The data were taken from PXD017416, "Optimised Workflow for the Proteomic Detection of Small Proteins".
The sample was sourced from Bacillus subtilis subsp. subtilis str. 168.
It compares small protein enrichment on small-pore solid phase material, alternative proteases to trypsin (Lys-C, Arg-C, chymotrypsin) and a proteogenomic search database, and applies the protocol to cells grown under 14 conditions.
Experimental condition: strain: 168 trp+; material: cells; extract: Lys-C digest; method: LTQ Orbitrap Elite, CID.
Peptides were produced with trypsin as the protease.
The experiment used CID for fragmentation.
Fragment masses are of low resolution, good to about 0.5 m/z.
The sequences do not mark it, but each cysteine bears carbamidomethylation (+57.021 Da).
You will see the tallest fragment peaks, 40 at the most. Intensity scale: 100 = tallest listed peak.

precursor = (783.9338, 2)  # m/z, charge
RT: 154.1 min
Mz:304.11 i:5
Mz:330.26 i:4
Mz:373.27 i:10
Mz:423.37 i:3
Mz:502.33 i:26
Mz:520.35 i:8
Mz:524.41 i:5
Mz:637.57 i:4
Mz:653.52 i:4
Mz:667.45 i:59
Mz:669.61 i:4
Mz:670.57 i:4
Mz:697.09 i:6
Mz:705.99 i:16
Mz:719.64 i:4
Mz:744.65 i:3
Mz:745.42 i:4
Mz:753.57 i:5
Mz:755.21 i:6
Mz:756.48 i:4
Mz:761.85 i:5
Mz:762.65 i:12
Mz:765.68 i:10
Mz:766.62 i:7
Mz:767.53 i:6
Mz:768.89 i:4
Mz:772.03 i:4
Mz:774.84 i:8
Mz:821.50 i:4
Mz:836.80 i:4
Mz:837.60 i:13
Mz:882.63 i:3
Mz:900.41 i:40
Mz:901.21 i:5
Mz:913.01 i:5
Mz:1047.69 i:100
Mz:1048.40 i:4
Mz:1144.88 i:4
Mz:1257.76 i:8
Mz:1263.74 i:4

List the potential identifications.
* [+43.0058]-LFSEPLGIPFIYK (highly likely, 90%)

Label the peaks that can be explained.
[(423.37, "y3"), (667.45, "y5"), (837.60, "y7"), (1047.69, "y9"), (524.41, "y9++"), (1263.74, "y11"), (705.99, "y12++"), (304.11, "b2"), (520.35, "b4"), (900.41, "b8"), (1257.76, "b11"), (373.27, "b3-H2O"), (502.33, "b4-H2O"), (882.63, "b8-H2O"), (774.84, "precursor-H2O++"), (901.21, "b8 13C")]

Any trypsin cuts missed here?
No missed sites.

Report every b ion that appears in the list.
b2, b4, b8 and b11.

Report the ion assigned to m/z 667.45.
The ion at m/z 667.45 is y5, corresponding to the last 5 residues (PFIYK), charge 1+.

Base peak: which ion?
Ion: y9. m/z: 1047.69. Corresponds to the last 9 residues (PLGIPFIYK), charge 1+.